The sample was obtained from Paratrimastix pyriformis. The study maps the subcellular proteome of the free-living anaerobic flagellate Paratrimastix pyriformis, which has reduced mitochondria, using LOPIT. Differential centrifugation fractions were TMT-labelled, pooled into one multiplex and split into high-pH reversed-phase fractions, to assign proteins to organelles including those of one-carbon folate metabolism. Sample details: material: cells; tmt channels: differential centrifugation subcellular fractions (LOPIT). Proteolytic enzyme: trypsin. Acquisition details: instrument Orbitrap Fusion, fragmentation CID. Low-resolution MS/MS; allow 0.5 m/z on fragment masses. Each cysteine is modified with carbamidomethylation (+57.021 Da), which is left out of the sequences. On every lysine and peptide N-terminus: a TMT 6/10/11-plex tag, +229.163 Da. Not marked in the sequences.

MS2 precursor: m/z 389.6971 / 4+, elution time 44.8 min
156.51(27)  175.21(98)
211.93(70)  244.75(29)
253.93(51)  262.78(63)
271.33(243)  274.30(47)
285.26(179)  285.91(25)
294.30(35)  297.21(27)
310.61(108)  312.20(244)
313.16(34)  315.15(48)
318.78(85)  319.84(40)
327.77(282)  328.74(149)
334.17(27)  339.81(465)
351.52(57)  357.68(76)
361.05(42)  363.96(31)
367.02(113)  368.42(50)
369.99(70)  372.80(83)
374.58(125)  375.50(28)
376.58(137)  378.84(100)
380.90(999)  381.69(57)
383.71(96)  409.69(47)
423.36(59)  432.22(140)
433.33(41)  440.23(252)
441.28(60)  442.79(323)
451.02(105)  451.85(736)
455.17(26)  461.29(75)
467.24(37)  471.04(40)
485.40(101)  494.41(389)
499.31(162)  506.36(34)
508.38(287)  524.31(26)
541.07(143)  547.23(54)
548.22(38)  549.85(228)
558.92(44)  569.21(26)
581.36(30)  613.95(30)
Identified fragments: 175.21 -> y1, 312.20 -> y2, 440.23 -> y3, 271.33 -> y4++, 327.77 -> y5++, 494.41 -> y8++, 432.22 -> b2, 569.21 -> b3, 285.26 -> b3++, 451.85 -> b6++, 508.38 -> b7++, 318.78 -> y5-H2O++, 485.40 -> y8-H2O++, 442.79 -> b6-H2O++, 499.31 -> b7-H2O++, 549.85 -> b8-H2O++, 433.33 -> b2 isotope, 441.28 -> y3 isotope
Matches:
1. MAHSMDLTQHR: secure, 99%
Modified residues: only the fixed ones | Precursor error: -0.3 ppm | Matched intensity: 49% | Cleavages seen: 7 of 10 | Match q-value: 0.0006 | Organism: Paratrimastix pyriformis | Observed mass: 1554.759 Da | Peptide ends: one end was not made by the enzyme